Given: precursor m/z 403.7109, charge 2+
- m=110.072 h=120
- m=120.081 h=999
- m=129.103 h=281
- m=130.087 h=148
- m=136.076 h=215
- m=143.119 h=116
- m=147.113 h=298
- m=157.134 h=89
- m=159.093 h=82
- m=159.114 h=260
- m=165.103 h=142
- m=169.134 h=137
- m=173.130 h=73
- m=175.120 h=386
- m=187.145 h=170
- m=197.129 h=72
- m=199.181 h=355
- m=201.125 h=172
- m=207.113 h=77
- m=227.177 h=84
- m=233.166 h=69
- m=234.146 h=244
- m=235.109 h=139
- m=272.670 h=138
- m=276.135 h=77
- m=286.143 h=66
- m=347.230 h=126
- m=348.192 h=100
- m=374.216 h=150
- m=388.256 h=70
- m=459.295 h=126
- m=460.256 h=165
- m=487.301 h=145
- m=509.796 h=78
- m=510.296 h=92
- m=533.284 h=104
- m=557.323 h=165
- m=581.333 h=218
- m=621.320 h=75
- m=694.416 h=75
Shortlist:
- DGFLAQR	90%
PTMs: none
Chemical formula: C35H55N11O11
Calculated monoisotopic mass: 805.4083 Da
Precursor mass error: -1.2 ppm
Bond coverage: 3 of 6
Residues the ladder does not order: D1-F3, A5-Q6
Fragment annotation: 120.081 immonium F; 175.120 y1; 374.216 y3; 460.256 FLAQ internal; 487.301 y4

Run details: The enzyme used for digestion was trypsin. These are HCD spectra.